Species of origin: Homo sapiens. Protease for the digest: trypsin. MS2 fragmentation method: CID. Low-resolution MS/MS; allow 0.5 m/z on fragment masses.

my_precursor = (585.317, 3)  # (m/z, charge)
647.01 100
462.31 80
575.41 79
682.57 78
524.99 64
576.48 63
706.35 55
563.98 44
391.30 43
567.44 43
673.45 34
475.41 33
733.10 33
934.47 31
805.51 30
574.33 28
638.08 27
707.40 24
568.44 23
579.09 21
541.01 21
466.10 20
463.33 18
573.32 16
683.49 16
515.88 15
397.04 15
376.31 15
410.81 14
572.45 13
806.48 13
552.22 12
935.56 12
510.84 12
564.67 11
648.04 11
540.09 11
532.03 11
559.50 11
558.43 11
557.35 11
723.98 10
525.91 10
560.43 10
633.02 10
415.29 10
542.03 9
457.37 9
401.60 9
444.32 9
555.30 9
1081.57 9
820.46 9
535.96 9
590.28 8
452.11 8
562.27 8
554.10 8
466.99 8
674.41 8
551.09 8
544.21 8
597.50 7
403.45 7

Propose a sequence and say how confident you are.
#1 TDK(tmt)VFEVMLATDR, probability 99%

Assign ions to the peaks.
y3 = 391.30; y4 = 462.31; y5 = 575.41; y6 = 706.35; y7 = 805.51; y7++ = 403.45; y8 = 934.47; y9 = 1081.57; b3 = 574.33; b4 = 673.45; b5 = 820.46; b5++ = 410.81; b6++ = 475.41; b7++ = 524.99; b8++ = 590.28; b9++ = 647.01; b10++ = 682.57; b11++ = 733.10; y4-H2O = 444.32; b7-H2O++ = 515.88; b9-H2O++ = 638.08; b11-H2O++ = 723.98; b3-NH3 or y5-H2O = 557.35; y4 iso1 = 463.33; b4 iso1 = 674.41; y6 iso1 = 707.40; y7 iso1 = 806.48; y8 iso1 = 935.56